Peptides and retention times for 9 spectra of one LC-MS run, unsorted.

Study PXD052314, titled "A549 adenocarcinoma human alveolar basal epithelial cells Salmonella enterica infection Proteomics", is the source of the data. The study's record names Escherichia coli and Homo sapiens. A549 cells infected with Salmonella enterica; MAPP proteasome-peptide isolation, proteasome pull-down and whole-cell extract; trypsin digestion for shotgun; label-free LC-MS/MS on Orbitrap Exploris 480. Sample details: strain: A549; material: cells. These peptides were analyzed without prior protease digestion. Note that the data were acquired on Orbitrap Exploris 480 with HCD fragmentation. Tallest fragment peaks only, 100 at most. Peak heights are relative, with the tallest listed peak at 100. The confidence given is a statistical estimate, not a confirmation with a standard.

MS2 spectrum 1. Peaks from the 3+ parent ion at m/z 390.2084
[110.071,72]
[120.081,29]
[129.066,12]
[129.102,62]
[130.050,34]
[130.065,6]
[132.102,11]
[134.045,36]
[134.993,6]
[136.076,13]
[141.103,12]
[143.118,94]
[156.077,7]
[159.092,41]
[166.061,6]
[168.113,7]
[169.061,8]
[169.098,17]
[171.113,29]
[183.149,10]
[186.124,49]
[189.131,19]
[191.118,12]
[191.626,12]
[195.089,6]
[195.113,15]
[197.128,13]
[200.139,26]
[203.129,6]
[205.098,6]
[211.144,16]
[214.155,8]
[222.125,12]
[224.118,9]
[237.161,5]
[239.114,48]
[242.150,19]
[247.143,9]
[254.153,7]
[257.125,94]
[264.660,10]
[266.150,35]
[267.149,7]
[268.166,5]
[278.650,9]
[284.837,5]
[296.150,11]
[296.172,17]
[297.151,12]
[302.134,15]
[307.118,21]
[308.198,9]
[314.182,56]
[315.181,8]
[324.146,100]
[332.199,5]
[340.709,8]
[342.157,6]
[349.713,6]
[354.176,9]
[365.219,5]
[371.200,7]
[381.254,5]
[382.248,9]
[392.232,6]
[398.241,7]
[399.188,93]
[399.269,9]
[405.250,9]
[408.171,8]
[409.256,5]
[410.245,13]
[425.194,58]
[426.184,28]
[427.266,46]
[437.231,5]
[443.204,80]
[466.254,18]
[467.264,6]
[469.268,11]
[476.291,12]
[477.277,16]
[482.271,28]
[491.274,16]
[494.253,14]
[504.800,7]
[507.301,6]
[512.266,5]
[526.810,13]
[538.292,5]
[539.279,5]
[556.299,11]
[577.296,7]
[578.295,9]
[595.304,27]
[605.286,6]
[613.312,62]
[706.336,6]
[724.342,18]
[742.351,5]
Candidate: GKQLEGIWHT
Match confidence: 99%
Matched peaks:
* 110.07 = imm(H)
* 129.07 = y2(2+)
* 159.09 = imm(W)
* 168.11 = b2-H2O
* 169.10 = b2-NH3
* 186.12 = b2
* 239.11 = y2-H2O
* 257.13 = y2
* 278.65 = y4(2+)
* 296.17 = b3-H2O
* 314.18 = b3
* 371.20 = y9(3+)
* 399.27 = a4
* 409.26 = b4-H2O
* 425.19 = y3-H2O
* 427.27 = b4
* 437.23 = int(IWH)
* 443.20 = y3
* 494.25 = int(GIWH)
* 539.28 = b5-NH3
* 595.30 = y5-H2O
* 613.31 = y5
* 724.34 = y6-H2O
* 742.35 = y6
Retention time: 42.0 min

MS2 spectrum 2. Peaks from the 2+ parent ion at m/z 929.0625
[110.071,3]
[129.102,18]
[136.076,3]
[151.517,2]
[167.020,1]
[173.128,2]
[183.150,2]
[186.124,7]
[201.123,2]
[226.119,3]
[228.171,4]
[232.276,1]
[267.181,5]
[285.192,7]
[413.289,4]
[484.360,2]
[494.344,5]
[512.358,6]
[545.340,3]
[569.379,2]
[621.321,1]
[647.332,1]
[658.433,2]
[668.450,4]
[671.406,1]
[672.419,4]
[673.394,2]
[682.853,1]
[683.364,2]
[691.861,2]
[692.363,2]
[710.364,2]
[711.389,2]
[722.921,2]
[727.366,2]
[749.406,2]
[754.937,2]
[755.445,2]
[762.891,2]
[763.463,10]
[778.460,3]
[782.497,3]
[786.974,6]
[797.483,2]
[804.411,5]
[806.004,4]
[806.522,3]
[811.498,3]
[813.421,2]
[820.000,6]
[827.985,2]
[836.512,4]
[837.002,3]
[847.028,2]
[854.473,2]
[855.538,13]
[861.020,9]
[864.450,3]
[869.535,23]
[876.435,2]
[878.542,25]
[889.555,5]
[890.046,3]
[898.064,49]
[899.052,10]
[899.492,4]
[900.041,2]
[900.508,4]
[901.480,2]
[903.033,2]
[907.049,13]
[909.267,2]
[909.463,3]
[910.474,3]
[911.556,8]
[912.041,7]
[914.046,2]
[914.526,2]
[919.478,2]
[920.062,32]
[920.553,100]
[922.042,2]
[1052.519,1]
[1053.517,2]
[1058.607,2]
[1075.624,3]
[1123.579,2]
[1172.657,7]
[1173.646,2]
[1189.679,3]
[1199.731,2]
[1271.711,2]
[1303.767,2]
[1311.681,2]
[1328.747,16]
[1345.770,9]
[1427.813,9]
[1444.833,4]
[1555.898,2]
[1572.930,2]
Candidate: GKVKVGVNGFGRIGRLVT
Match confidence: 99%
Matched peaks:
* 186.12 = b2
* 201.12 = y2-H2O
* 228.17 = int(KV)
* 267.18 = b3-H2O
* 285.19 = b3
* 413.29 = b4
* 484.36 = a5
* 494.34 = b5-H2O
* 512.36 = b5
* 545.34 = y5
* 569.38 = b6
* 658.43 = y6
* 668.45 = b7
* 673.39 = y13(2+)
* 722.92 = y14(2+)
* 754.94 = b15-NH3(2+)
* 755.45 = b15-NH3(2+) isotope
* 763.46 = b15(2+)
* 778.46 = y15-NH3(2+)
* 782.50 = b8
* 786.97 = y15(2+)
* 811.50 = b16-NH3(2+)
* 820.00 = b16(2+)
* 827.99 = y16-NH3(2+)
* 836.51 = y16(2+)
* 861.02 = b17-NH3(2+)
* 869.54 = b17(2+)
* 920.06 = precursor-H2O(2+)
* 920.55 = precursor-NH3(2+)
* 1058.61 = y10-NH3
* 1075.62 = y10
* 1172.66 = y11-NH3
* 1189.68 = y11
* 1271.71 = y12-NH3
* 1328.75 = y13-NH3
* 1345.77 = y13
* 1427.81 = y14-NH3
* 1444.83 = y14
* 1555.90 = y15-NH3
* 1572.93 = y15
Retention time: 47.2 min

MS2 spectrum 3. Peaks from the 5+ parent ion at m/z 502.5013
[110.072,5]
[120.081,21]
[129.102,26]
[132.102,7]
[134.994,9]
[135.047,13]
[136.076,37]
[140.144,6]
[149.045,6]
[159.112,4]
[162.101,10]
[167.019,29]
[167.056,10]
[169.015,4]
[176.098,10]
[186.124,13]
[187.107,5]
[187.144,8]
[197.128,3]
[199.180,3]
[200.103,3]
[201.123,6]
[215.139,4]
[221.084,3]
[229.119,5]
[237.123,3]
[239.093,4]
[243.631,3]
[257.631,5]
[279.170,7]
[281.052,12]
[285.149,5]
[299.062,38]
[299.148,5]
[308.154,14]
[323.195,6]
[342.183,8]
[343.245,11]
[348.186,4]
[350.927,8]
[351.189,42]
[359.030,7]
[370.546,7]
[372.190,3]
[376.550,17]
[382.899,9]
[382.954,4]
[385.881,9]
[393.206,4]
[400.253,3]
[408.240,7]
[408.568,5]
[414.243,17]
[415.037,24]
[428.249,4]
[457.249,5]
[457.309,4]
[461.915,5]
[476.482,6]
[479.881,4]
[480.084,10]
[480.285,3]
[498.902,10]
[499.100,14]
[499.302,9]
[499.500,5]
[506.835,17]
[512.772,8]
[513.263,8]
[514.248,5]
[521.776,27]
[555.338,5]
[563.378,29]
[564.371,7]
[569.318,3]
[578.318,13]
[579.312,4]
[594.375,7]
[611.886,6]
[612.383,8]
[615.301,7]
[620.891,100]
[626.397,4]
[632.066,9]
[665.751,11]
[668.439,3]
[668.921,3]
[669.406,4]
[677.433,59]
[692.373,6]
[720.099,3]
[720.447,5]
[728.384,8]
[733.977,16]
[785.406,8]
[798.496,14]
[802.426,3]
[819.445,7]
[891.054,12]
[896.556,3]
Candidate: RGHYTIGKEIIDLVLDRIRKL
Match confidence: 99%
Matched peaks:
* 110.07 = imm(H)
* 132.10 = y1
* 136.08 = imm(Y)
* 176.10 = b3(2+)
* 186.12 = int(GK)
* 187.14 = int(TI-CO)
* 197.13 = int(TI-H2O)
* 201.12 = int(ID-CO)
* 215.14 = int(TI)
* 229.12 = int(ID)
* 257.63 = b4(2+)
* 299.15 = b5-H2O(2+)
* 308.15 = b5(2+)
* 323.20 = a3
* 343.25 = y5(2+)
* 348.19 = b9(3+)
* 351.19 = b3
* 385.88 = b10(3+)
* 393.21 = b7(2+)
* 400.25 = int(TIGK)
* 428.25 = int(IGKE)
* 461.92 = b12(3+)
* 498.90 = precursor-H2O(5+)
* 499.10 = precursor-NH3(5+)
* 499.30 = precursor-NH3(5+) isotope
* 499.50 = precursor-NH3(5+) 2nd isotope
* 506.84 = y8(2+)
* 512.77 = b9-H2O(2+)
* 513.26 = b9-NH3(2+)
* 514.25 = b4
* 521.78 = b9(2+)
* 563.38 = y9(2+)
* 569.32 = b10-H2O(2+)
* 578.32 = b10(2+)
* 594.38 = y15(3+)
* 611.89 = y10-H2O(2+)
* 612.38 = y10-NH3(2+)
* 615.30 = b5
* 620.89 = y10(2+)
* 632.07 = y16(3+)
* 665.75 = y17(3+)
* 668.92 = y11-NH3(2+)
* 677.43 = y11(2+)
* 692.37 = b12(2+)
* 720.10 = y18(3+)
* 728.38 = b6
* 733.98 = y12(2+)
* 785.41 = b7
* 798.50 = y13(2+)
* 891.05 = y15(2+)
Retention time: 92.8 min

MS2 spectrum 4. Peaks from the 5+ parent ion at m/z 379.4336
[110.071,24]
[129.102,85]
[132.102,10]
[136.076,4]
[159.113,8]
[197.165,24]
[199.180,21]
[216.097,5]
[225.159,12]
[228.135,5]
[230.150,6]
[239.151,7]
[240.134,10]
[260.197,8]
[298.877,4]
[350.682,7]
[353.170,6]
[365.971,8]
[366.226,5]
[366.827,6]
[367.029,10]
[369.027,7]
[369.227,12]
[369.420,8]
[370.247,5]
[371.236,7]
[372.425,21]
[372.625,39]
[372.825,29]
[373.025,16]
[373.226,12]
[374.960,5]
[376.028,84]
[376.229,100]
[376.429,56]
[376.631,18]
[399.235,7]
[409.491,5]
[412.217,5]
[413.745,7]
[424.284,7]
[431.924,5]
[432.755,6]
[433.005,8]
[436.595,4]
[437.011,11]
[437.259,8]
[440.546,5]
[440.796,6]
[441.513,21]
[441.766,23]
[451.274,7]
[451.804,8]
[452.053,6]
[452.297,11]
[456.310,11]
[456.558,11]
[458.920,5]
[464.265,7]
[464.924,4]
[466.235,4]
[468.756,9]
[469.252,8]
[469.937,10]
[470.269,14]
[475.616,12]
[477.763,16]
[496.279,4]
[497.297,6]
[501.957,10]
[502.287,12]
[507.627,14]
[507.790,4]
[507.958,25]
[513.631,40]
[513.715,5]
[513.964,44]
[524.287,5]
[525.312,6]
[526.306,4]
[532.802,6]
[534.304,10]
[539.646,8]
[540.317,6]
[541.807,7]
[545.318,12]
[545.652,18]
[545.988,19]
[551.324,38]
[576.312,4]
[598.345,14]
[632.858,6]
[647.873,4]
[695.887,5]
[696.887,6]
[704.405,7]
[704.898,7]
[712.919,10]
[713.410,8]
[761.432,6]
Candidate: KIINTKKLSARDHQKL
Match confidence: 99%
Matched peaks:
* 110.07 = imm(H)
* 132.10 = y1
* 225.16 = b2-NH3
* 260.20 = y2
* 370.25 = y3-H2O
* 376.03 = precursor-NH3(5+)
* 376.23 = precursor-NH3(5+) isotope
* 376.43 = precursor-NH3(5+) 2nd isotope
* 376.63 = precursor-NH3(5+) 3rd isotope
* 399.24 = y10(3+)
* 468.76 = y8-H2O(2+)
* 469.25 = y8-NH3(2+)
* 475.62 = y12(3+)
* 477.76 = y8(2+)
* 513.63 = y13(3+)
* 513.96 = y13(3+) isotope
* 525.31 = y4
* 534.30 = y9(2+)
* 545.32 = b14(3+)
* 545.65 = b14(3+) isotope
* 545.99 = b14(3+) 2nd isotope
* 551.32 = y14(3+)
* 598.35 = y10(2+)
* 704.41 = y12-NH3(2+)
* 712.92 = y12(2+)
* 761.43 = y13-NH3(2+)
Retention time: 18.8 min

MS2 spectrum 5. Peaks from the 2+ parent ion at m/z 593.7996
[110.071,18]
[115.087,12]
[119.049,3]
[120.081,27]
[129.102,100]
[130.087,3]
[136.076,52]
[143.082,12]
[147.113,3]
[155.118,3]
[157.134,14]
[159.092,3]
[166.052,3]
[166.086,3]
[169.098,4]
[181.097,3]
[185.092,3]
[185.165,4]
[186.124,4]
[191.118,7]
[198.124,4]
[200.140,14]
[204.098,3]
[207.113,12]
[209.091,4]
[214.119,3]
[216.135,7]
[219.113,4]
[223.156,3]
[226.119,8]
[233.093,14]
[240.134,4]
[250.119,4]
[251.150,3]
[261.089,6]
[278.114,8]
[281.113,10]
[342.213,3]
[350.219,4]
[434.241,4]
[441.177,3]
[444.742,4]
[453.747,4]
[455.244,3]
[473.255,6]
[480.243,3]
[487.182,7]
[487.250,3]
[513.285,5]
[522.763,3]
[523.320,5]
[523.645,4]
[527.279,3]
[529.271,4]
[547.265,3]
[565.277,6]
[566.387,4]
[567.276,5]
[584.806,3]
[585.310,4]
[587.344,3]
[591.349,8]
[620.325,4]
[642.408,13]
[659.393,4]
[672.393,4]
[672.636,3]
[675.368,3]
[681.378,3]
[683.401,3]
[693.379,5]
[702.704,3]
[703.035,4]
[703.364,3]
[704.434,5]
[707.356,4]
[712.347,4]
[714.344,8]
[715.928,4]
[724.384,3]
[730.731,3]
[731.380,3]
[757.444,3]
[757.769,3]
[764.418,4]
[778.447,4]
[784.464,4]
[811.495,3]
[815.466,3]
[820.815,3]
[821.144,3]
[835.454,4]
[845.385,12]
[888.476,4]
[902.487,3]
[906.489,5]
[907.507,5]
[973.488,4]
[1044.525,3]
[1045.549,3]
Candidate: AAAKMFSKAFD
Match confidence: 99%
Matched peaks:
* 115.09 = a2
* 120.08 = imm(F)
* 143.08 = b2
* 186.12 = a3
* 214.12 = b3
* 281.11 = y2
* 342.21 = b4
* 434.24 = int(FSKA)
* 444.74 = b9-H2O(2+)
* 453.75 = b9(2+)
* 455.24 = b5-H2O
* 473.26 = b5
* 480.24 = y4
* 487.25 = y8(2+)
* 522.76 = y9(2+)
* 527.28 = b10(2+)
* 567.28 = y5
* 620.33 = b6
* 707.36 = b7
* 714.34 = y6
* 835.45 = b8
* 845.39 = y7
* 888.48 = b9-H2O
* 906.49 = b9
* 973.49 = y8
* 1044.53 = y9
Retention time: 39.2 min

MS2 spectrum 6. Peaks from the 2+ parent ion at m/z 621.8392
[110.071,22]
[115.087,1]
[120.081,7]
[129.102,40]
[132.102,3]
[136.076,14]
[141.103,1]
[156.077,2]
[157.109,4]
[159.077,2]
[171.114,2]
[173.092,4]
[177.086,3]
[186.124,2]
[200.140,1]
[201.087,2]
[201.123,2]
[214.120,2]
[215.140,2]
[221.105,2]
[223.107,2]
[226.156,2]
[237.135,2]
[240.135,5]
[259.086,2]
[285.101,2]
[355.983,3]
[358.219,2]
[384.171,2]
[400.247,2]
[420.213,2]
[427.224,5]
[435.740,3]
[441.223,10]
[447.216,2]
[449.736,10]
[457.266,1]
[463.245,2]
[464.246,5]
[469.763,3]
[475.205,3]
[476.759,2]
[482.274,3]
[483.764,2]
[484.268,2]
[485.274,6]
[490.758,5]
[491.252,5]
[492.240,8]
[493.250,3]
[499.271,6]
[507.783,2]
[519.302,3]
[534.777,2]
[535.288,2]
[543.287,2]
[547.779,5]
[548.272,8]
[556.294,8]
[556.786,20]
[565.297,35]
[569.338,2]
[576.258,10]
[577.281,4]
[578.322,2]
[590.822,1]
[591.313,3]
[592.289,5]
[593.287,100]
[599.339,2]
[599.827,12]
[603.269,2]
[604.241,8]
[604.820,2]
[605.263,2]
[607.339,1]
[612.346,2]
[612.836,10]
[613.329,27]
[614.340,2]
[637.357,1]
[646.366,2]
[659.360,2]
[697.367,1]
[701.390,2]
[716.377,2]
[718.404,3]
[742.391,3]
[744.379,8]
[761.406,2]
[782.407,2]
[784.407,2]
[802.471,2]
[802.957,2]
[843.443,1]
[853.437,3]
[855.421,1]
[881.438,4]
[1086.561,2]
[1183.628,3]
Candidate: RSRTPYHVNL
Match confidence: 99%
Matched peaks:
* 110.07 = imm(H)
* 132.10 = y1
* 136.08 = imm(Y)
* 400.25 = b3
* 441.22 = b7-NH3(2+)
* 449.74 = b7(2+)
* 482.27 = y4
* 484.27 = b4-NH3
* 490.76 = b8-NH3(2+)
* 499.27 = b8(2+)
* 547.78 = b9-NH3(2+)
* 556.29 = b9(2+)
* 612.84 = precursor-H2O(2+)
* 613.33 = precursor-NH3(2+)
* 742.39 = y6
* 744.38 = b6-NH3
* 761.41 = b6
* 843.44 = y7
* 881.44 = b7-NH3
* 1086.56 = y9
Retention time: 29.0 min

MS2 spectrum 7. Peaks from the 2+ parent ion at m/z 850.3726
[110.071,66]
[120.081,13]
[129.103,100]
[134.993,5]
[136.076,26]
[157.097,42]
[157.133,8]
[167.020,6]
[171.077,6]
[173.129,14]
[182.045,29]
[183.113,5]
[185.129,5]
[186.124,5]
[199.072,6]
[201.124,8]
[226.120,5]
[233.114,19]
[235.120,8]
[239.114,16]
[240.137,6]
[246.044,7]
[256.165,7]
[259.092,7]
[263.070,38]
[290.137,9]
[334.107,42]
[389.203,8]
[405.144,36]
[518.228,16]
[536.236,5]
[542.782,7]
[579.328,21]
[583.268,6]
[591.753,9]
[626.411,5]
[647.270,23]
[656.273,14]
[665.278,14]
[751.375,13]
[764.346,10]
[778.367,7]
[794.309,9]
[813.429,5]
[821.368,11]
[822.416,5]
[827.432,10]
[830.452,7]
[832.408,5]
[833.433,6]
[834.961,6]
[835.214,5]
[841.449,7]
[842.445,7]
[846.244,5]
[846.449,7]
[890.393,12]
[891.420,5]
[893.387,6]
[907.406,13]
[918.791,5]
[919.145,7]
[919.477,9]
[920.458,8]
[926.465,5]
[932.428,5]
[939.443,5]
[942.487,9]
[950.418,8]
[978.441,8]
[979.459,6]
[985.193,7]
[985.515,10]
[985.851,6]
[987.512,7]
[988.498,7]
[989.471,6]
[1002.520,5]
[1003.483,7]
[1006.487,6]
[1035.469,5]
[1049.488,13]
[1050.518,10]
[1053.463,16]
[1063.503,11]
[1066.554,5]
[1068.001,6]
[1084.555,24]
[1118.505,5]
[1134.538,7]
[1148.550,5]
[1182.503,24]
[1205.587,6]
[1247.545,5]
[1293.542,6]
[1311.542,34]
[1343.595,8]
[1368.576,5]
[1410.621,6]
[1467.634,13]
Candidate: DM[Oxidation]AALEKDYEEVGVD
Match confidence: 99%
Matched peaks:
* 136.08 = imm(Y)
* 199.07 = b2-CH4SO
* 233.11 = y2
* 256.17 = int(AAL)
* 263.07 = b2
* 290.14 = y3
* 334.11 = b3
* 389.20 = y4
* 405.14 = b4
* 518.23 = b5
* 536.24 = int(EKDY)
* 591.75 = b10(2+)
* 647.27 = b6
* 656.27 = b11(2+)
* 890.39 = b8
* 1035.47 = y9-H2O
* 1053.46 = b9
* 1118.51 = b10-CH4SO
* 1182.50 = b10
* 1247.55 = b11-CH4SO
* 1293.54 = b11-H2O
* 1311.54 = b11
* 1410.62 = b12
* 1467.63 = b13
Retention time: 50.7 min

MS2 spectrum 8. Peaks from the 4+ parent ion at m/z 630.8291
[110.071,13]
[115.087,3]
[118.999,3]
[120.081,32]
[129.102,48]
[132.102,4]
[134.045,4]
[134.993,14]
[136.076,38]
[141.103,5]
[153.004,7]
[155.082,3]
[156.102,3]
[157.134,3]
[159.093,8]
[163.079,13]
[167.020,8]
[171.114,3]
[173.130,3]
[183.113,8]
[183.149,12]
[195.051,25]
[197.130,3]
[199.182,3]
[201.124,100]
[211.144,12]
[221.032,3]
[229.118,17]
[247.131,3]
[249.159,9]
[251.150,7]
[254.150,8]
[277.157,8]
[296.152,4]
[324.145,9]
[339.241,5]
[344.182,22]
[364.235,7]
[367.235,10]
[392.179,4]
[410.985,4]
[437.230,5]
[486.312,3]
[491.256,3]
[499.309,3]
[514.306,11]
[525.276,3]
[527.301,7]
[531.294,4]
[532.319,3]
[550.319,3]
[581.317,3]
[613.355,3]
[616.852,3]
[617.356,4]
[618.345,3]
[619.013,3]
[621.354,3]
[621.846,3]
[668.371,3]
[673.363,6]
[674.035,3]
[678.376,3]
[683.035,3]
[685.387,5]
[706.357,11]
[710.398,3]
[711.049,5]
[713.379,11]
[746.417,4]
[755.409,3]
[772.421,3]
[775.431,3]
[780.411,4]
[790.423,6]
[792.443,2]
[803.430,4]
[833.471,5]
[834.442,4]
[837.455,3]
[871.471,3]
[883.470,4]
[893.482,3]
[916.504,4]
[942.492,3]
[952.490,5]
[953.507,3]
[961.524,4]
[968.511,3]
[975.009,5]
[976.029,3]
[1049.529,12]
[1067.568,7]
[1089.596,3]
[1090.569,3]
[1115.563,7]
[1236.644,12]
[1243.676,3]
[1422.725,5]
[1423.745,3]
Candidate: DLYLIHWPTGFKPGKEFFPLD
Match confidence: 99%
Matched peaks:
* 110.07 = imm(H)
* 120.08 = imm(F)
* 134.05 = y1
* 136.08 = imm(Y)
* 159.09 = imm(W)
* 201.12 = a2
* 229.12 = b2
* 247.13 = y2
* 344.18 = y3
* 364.24 = int(LIH)
* 392.18 = b3
* 437.23 = int(IHW)
* 491.26 = y4
* 525.28 = y9(2+)
* 527.30 = int(YLIH)
* 531.29 = int(PTGFK)
* 618.35 = b5
* 706.36 = int(PGKEFF)
* 755.41 = b6
* 790.42 = y14(2+)
* 952.49 = y8
* 1049.53 = y9
Retention time: 96.0 min

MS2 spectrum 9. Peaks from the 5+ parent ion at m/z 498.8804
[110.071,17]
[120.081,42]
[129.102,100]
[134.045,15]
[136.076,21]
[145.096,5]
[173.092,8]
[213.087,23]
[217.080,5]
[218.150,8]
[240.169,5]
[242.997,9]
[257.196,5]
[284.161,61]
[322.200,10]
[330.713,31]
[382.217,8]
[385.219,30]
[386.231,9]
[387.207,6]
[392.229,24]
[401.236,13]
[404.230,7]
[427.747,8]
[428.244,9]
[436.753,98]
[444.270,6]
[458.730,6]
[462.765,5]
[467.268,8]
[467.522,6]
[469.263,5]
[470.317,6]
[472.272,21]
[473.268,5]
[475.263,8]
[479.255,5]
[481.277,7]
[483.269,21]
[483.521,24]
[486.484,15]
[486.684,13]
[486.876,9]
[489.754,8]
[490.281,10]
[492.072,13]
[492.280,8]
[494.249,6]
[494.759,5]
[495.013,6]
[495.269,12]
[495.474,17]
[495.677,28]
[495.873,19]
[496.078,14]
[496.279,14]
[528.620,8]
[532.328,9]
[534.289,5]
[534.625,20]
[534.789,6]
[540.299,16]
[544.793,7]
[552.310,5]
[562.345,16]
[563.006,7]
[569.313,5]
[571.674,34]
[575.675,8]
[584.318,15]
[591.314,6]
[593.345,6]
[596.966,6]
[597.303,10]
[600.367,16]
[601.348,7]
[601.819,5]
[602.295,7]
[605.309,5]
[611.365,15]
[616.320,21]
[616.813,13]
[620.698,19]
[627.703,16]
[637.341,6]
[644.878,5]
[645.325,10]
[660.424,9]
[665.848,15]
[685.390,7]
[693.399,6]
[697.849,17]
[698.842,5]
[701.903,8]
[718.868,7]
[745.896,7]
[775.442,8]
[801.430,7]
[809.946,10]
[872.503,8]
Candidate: KKLEKEGKIFSNTDPDKKWKA
Match confidence: 99%
Matched peaks:
* 120.08 = imm(F)
* 129.10 = b2(2+)
* 218.15 = y2
* 240.17 = b2-NH3
* 257.20 = b2
* 322.20 = y5-NH3(2+)
* 330.71 = y5(2+)
* 387.21 = y3-NH3
* 404.23 = y3
* 427.75 = y7-H2O(2+)
* 428.24 = y7-NH3(2+)
* 436.75 = y7(2+)
* 495.27 = precursor-H2O(5+)
* 495.47 = precursor-NH3(5+)
* 495.68 = precursor-NH3(5+) isotope
* 495.87 = precursor-NH3(5+) 2nd isotope
* 496.08 = precursor-NH3(5+) 3rd isotope
* 532.33 = y4
* 540.30 = b14(3+)
* 544.79 = y9(2+)
* 601.82 = y10(2+)
* 644.88 = b11(2+)
* 645.33 = y11(2+)
* 660.42 = y5
* 693.40 = b12-NH3(2+)
* 701.90 = b12(2+)
* 718.87 = y12(2+)
* 775.44 = y6
* 801.43 = b14-NH3(2+)
* 809.95 = b14(2+)
* 872.50 = y7
Retention time: 26.1 min